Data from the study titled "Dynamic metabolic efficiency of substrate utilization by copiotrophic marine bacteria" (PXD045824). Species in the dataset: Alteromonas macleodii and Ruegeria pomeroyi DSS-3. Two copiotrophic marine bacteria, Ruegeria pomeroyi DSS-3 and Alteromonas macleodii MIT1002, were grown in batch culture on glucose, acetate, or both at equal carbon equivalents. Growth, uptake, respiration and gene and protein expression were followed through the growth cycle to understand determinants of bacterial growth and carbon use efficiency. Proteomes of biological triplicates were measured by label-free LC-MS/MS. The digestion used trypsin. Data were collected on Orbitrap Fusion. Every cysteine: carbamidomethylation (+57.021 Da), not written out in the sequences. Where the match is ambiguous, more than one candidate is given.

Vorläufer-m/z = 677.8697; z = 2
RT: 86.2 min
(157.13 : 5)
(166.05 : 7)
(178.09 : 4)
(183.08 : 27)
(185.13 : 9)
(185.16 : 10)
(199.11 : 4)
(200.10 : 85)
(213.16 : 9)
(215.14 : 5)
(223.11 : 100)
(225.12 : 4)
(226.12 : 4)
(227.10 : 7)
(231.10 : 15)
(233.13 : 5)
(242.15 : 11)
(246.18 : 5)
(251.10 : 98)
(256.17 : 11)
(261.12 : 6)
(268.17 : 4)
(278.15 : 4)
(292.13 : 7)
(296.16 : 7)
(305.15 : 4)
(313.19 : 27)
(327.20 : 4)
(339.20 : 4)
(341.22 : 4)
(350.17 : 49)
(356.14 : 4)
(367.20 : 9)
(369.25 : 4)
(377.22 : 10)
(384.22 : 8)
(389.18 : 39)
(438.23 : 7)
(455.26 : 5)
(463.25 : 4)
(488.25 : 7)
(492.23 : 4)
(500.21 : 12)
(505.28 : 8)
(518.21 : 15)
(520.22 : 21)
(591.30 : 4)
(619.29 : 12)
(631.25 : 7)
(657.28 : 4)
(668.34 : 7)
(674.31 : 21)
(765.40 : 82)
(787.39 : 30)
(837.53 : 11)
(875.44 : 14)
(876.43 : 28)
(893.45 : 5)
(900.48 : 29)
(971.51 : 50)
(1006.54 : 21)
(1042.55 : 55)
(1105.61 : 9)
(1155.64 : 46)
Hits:
1. AQLAALLRPEEGS [0.99]
Modified residues: none; Molecular formula: C58H99N17O20; Theoretical neutral mass: 1353.7252 Da; Precursor mass error: -0.3 ppm; Backbone bonds with an ion: 7 of 12; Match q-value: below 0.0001; From protein: histidine kinase (SPO3297, Q5LNB5); Protein positions: 620-632
Interpreted peaks: y5 = 518.21, y6 = 674.31, y7 = 787.39, y8 = 900.48, y9 = 971.51, y10 = 1042.55, y11 = 1155.64, b2 = 200.10, b3 = 313.19, b4 = 384.22, b5 = 455.26, b8 = 837.53, y6-NH3 = 657.28, b2-NH3 = 183.08, b3-NH3 = 296.16, b4-NH3 = 367.20, internal-LAA = 256.17, internal-PEE = 356.14, internal-LAAL = 369.25
Probable second peptide in the scan: SYVLQPYQMVK [z=2] - y2 = 246.18, b2 = 251.10, b3 = 350.17, y3 = 377.22, b4 = 463.25, y4 = 505.28, y5 = 668.34, y6 = 765.40, y7 = 893.45, y8 = 1006.54, y9 = 1105.61